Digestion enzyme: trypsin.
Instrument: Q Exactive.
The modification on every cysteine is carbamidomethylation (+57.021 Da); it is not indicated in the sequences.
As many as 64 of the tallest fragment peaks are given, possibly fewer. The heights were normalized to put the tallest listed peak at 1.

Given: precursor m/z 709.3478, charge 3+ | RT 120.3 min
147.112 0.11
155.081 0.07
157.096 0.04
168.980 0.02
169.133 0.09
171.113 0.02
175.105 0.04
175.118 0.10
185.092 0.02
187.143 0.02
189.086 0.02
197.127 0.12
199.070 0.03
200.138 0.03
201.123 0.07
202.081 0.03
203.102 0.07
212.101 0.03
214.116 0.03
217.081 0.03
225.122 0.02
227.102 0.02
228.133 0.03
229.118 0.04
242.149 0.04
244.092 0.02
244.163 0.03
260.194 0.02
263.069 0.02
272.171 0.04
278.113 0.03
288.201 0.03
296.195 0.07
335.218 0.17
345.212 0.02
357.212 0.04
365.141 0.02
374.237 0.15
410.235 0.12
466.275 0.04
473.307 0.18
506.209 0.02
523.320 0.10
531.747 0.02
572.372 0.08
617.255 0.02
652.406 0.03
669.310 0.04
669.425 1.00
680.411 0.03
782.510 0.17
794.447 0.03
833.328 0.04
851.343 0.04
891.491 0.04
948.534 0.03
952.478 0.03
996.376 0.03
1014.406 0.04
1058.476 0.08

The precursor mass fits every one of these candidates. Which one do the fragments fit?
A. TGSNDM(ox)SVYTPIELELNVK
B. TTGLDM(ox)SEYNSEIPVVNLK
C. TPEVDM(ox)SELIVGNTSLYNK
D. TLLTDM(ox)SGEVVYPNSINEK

B
b and y ions matched to peaks: 2 for A, 11 for B, 1 for C and 1 for D.

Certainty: secure, 99%
Peak assignments: 669.43: y6, 473.31: y4, 335.22: y6^2+, 782.51: y7, 374.24: y3, 197.13: internal PV, 410.24: internal PVVN, 147.11: y1, 523.32: internal PVVNL, 169.13: internal PV-CO, 572.37: y5, 203.10: b2, 296.20: internal PVV, 201.12: internal LD-CO, 851.34: b8, 1014.41: b9, 229.12: internal LD, 175.11: a2, 833.33: b8-H2O, 357.21: y3-NH3, 278.11: internal YN, 228.13: internal NL, 199.07: internal SE-H2O, 652.41: y6-NH3, 217.08: internal SE, 214.12: internal VN, 202.08: internal NS, 200.14: internal NL-CO, 260.19: y2, 617.26: b6-H2O, 171.11: internal GL, 185.09: b2-H2O, 365.14: internal YNS, 263.07: internal DM(ox), 189.09: internal SE-CO